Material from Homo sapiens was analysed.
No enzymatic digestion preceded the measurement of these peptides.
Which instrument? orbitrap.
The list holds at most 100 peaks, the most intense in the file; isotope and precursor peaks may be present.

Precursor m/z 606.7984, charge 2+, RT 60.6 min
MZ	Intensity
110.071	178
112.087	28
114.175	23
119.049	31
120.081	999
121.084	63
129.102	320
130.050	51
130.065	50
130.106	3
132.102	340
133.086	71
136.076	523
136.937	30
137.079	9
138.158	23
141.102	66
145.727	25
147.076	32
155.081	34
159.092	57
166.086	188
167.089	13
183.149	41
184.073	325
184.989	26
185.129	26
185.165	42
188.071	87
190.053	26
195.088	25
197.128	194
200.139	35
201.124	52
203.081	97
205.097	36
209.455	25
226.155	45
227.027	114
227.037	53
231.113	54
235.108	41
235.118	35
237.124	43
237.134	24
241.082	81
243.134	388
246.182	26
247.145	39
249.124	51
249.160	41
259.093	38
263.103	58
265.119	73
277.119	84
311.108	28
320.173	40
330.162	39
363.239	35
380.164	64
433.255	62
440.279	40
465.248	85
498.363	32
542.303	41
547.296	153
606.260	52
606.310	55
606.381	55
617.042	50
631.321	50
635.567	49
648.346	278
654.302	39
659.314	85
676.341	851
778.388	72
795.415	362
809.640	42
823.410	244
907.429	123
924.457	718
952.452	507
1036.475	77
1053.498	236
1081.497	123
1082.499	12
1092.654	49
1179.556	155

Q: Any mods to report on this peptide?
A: No modifications to list.

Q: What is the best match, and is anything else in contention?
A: RYLNEFEEL
Conf.: 99%

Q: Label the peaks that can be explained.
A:
ion	m/z
y1 +L	132.102
b2 +RY	320.173
b3 +L	433.255
b4 +N	547.296
b5 +E	676.341
b6 +F	823.410
b7 +E	952.452
b8 +E	1081.497
y2-H2O	243.134
b5-NH3	659.314
b5-NH3^2	330.162
a5	648.346
a6	795.415
a7	924.457
a8	1053.498
int. EE-H2O	241.082
int. EF-CO	249.124
int. EE	259.093
int. EF	277.119
Imm-R-NH3	112.087
Imm-F	120.081
Imm-Y	136.076
Imm-F iso1	121.084
Imm-Y iso1	137.079
b8 iso1	1082.499

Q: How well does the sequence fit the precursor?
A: The calculated m/z equals 606.7984; accordingly, the error equals 0.0 ppm.

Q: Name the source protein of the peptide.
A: Eukaryotic translation initiation factor 2-alpha kinase 1 (EIF2AK1, Q9BQI3), residues 162 to 170.